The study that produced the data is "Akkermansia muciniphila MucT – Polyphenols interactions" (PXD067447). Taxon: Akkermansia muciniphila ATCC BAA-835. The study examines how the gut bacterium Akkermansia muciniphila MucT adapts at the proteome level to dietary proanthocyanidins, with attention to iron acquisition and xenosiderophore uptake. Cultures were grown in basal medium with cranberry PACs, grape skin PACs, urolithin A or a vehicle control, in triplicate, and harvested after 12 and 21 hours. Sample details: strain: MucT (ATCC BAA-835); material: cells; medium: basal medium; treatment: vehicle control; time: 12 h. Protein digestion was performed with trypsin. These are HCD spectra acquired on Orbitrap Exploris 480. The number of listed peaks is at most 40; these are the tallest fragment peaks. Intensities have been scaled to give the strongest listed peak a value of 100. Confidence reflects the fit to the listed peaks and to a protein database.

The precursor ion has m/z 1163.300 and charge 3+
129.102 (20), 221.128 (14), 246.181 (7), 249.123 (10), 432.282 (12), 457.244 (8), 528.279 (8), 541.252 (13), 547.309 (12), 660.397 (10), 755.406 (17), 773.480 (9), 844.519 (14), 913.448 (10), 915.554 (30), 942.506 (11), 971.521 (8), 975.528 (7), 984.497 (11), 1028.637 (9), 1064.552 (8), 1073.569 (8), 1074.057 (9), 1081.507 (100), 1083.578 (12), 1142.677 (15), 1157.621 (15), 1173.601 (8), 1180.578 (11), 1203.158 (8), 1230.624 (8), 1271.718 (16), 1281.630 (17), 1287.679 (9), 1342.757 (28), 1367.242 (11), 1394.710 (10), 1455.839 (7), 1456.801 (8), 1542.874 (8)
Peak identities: [(246.181, "y2 +VK"), (432.282, "y4 +SV"), (547.309, "y5 +D"), (660.397, "y6 +I"), (773.480, "y7 +L"), (844.519, "y8 +A"), (915.554, "y9 +A"), (1028.637, "y10 +I"), (1142.677, "y11 +N"), (1271.718, "y12 +E"), (1342.757, "y13 +A"), (1455.839, "y14 +I"), (1542.874, "y15 +S"), (1203.158, "y23(2+)"), (1367.242, "y27(2+)"), (457.244, "b4"), (528.279, "b5 +A"), (755.406, "b7 +NI"), (1083.578, "b11"), (1073.569, "b21(2+)"), (1173.601, "b23(2+) +AE"), (1230.624, "b24(2+) +N"), (129.102, "y1-18"), (1064.552, "b21-18(2+)"), (1157.621, "precursor-17(3+)")]
Proposed peptide: VDKNANISAAVGKLSFSNESIAENIAALIDSVVK - firm, 98%
Elemental formula: C152H255N41O52 | Matched intensity: 55% | Backbone bonds with an ion: 17 of 33 | Organism: Akkermansia muciniphila | Precursor neutral mass: 3486.878 Da